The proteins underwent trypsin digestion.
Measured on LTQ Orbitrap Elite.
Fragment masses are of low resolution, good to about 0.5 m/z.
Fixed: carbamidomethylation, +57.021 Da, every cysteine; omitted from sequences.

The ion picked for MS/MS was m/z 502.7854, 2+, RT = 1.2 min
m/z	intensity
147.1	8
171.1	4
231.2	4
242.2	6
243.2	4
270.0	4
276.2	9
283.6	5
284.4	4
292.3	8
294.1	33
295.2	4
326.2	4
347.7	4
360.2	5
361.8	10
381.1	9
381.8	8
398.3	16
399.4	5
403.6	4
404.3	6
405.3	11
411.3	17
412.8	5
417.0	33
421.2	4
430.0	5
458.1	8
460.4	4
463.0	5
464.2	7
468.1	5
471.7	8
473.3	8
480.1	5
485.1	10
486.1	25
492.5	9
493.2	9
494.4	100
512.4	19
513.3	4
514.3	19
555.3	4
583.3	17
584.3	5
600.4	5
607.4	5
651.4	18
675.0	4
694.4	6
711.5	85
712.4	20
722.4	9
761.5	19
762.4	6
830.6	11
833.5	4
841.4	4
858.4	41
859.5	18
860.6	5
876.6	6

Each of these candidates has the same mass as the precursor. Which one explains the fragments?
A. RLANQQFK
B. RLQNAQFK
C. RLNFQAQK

Chosen: B (RLQNAQFK). Count the b and y ions that match: 8 for A, 12 for B and 4 for C.

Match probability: 99%
Annotation: 147.1 -> y1, 242.2 -> a2, 276.2 -> y2-H2O, 294.1 -> y2, 381.1 -> b3-NH3, 398.3 -> b3, 399.4 -> b3 13C, 404.3 -> y3-H2O, 405.3 -> y3-NH3, 493.2 -> y4, 512.4 -> b4, 513.3 -> b4 13C, 583.3 -> b5, 584.3 -> b5 13C, 607.4 -> y5, 694.4 -> b6-NH3, 711.5 -> b6, 712.4 -> b6 13C, 841.4 -> b7-NH3, 858.4 -> b7, 859.5 -> b7 13C